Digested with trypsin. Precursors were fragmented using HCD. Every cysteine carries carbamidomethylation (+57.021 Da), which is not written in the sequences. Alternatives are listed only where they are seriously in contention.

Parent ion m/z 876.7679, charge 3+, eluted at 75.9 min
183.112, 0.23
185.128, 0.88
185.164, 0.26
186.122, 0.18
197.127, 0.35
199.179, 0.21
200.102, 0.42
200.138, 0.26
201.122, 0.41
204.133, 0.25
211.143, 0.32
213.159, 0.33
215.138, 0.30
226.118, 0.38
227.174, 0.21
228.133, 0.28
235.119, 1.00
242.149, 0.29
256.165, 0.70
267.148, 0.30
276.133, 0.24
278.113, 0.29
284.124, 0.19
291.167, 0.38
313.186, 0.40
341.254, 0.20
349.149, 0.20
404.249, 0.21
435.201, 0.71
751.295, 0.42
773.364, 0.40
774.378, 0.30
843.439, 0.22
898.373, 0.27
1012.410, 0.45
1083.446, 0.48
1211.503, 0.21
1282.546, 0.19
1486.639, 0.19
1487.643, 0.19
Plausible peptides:
#1 LAAIQALYNALGFAQANFSNDMER 0.90
Elemental formula: C116H178N32O36S
Explained intensity: 43%
Bond coverage: 10 of 23
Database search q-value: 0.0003
Observed mass: 2627.282 Da
Order not fixed by the main ion series: L1-A2, I4-L11, G12-F13, S19-D21, M22-R24
Assignments: 185.128 (b2), 242.149 (int(ALG)), 256.165 (b3), 276.133 (int(GFA)), 313.186 (int(AIQ)), 349.149 (int(YNA)), 435.201 (y3), 751.295 (y6), 898.373 (y7), 1012.410 (y8), 1083.446 (y9), 1211.503 (y10), 1282.546 (y11), 1486.639 (y13), 1487.643 (y13 13C)